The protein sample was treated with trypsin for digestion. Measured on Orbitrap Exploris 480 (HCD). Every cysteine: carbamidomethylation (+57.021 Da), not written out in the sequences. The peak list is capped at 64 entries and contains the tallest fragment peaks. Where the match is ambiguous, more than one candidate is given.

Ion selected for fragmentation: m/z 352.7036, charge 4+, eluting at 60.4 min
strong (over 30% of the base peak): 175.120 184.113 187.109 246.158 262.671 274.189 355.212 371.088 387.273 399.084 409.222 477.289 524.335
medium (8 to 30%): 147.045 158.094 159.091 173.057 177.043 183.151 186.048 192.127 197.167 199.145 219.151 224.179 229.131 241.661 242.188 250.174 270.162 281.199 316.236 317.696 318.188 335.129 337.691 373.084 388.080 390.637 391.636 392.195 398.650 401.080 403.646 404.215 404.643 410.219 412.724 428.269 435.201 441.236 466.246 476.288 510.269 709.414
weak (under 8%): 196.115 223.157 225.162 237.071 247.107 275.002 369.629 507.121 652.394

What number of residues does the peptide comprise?
12 residues in total.

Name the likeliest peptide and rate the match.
{"KLWVGNGEHIVR": "very strong"}

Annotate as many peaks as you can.
y1-NH3+ at 158.094; W immonium at 159.091; y1+ at 175.120; b2-H2O+ at 224.179; b2-NH3+ at 225.162; b2+ at 242.188; y4++ at 262.671; y2+ at 274.189; y5-H2O++ at 318.188; y3+ at 387.273; y7-NH3++ at 404.215; y7++ at 412.724; b3+ at 428.269; y8++ at 441.236; y4+ at 524.335

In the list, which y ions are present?
y1, y2, y3, y4, y7 and y8.

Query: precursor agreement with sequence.
Against the calculated m/z of 352.7018, the error is +5.0 ppm.

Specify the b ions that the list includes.
b2 and b3.